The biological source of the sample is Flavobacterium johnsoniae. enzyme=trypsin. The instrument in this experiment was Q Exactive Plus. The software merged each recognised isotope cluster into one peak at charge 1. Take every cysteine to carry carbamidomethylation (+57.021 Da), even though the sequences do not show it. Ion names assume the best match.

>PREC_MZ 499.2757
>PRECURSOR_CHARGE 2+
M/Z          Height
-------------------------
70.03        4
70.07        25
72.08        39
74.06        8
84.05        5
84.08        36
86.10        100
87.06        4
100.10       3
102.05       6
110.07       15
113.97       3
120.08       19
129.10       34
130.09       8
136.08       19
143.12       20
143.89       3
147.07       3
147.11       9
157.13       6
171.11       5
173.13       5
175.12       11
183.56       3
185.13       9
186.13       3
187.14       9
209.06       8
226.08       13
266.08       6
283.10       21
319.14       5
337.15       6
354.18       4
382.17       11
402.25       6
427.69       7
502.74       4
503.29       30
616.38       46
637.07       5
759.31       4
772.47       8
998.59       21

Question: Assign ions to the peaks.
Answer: 175.12: y1 +R, 402.25: y3 +VQ, 503.29: y4 +T, 616.38: y5 +L, 772.47: y7 +GV, 226.08: b2 +[-17.0265]-QN, 283.10: b3 +G, 382.17: b4 +V, 209.06: b2-NH3, 266.08: b3-NH3, 84.05: a1, 354.18: a4, 72.08: immonium V, 74.06: immonium T, 86.10: immonium L/I, 87.06: immonium N

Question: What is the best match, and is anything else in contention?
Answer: [-17.0265]-QNGVLTVQR
ID confidence: secure

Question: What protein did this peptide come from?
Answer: Chromosome partitioning protein ParA (BKM63_22040, A0A1J7CIU8), residues 127 to 135 (not unique: other genes encoding it, 1).

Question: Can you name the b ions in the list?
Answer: b2, b3 and b4.

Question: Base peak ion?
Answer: That's immonium L/I at m/z 86.10, in other words the immonium ion of leucine or isoleucine.

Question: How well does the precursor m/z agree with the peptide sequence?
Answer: The computed m/z is 499.2749; the error is therefore +1.6 ppm.